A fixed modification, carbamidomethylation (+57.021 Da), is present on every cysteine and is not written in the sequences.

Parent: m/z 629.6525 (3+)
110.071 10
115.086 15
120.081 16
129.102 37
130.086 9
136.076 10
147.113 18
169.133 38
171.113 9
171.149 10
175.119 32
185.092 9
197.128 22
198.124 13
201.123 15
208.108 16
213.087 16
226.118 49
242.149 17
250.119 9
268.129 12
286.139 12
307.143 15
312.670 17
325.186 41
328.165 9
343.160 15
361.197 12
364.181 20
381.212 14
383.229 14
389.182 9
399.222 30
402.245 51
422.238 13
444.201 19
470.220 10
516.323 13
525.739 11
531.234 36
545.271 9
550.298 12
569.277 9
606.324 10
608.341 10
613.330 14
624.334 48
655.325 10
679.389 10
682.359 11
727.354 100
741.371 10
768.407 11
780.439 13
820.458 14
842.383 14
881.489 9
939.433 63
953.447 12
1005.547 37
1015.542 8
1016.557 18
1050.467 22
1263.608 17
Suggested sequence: [Acetyl]-DKLPQPVQPDPVSHCK
Match probability: 99%
Modified residues: acetylation on the N-terminus | Calculated mass: 1885.9356 Da | Explained intensity: 63% | Bonds covered: 12 of 15 | Observed mass: 1885.936 Da
Annotation: 110.071 -> imm(H) | 129.102 -> y1-H2O | 130.086 -> y1-NH3 | 147.113 -> y1 | 169.133 -> int PV-CO | 185.092 -> int PD-CO | 197.128 -> int PV | 198.124 -> int PQ-CO | 213.087 -> int PD | 226.118 -> int PQ | 268.129 -> b2-H2O | 286.139 -> b2 | 307.143 -> y2 | 312.670 -> b5 2+ | 325.186 -> int QPV | 361.197 -> b6 2+ | 364.181 -> y6 2+ | 381.212 -> b3-H2O | 399.222 -> b3 | 422.238 -> int PQPV | 444.201 -> y3 | 470.220 -> y8 2+ | 525.739 -> y9-NH3 2+ | 531.234 -> y4 | 550.298 -> int PQPVQ | 606.324 -> b5-H2O | 624.334 -> b5 | 727.354 -> y6 | 820.458 -> b7 | 842.383 -> y7 | 939.433 -> y8 | 1050.467 -> y9-NH3 | 1263.608 -> y11

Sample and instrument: Species: Homo sapiens. Sample conditions: clinical group: histologically normal; time: adult; material: testis; extract: SDS-PAGE gel protein fractionation; method: gel fractionation, LTQ Orbitrap Elite; fraction: 07. The sample was digested using trypsin. The fragments were produced by HCD.